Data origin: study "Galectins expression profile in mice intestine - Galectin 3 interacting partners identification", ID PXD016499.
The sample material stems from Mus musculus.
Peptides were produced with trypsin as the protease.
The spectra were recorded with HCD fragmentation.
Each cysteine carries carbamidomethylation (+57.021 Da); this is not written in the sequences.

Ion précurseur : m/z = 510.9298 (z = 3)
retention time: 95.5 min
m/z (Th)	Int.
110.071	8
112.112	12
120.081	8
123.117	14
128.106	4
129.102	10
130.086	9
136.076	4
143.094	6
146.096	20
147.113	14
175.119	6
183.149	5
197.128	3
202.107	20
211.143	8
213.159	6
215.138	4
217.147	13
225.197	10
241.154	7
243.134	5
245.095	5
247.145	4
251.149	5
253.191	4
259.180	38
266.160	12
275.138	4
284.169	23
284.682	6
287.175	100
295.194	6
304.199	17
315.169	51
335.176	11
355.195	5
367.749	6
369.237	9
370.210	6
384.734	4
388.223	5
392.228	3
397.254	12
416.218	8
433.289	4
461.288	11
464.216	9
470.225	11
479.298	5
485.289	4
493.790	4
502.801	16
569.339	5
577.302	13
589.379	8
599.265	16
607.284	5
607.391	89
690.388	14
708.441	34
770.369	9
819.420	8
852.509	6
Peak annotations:
| m/z | ion |
|---|---|
| 129.102 | y1-H2O |
| 130.086 | y1-NH3 |
| 147.113 | y1 |
| 213.159 | a2 |
| 241.154 | b2 |
| 335.176 | y3 |
| 355.195 | b3 |
| 464.216 | y4 |
| 470.225 | b4 |
| 577.302 | y5 |
| 599.265 | b5 |
| 690.388 | y6 |
| 819.420 | y7 |
Putative peptide: (+26)-TLNDELEIIEGMK (0.85); anything else (0.15)
Modified residues: an acetaldehyde adduct on the N-terminus | Monoisotopic mass: 1529.7647 Da | Precursor mass error: +1.9 ppm | Explained intensity: 16% | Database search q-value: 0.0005 | Measured neutral mass: 1529.768 Da | Order not fixed by the main ion series: T1-L2, G11-M12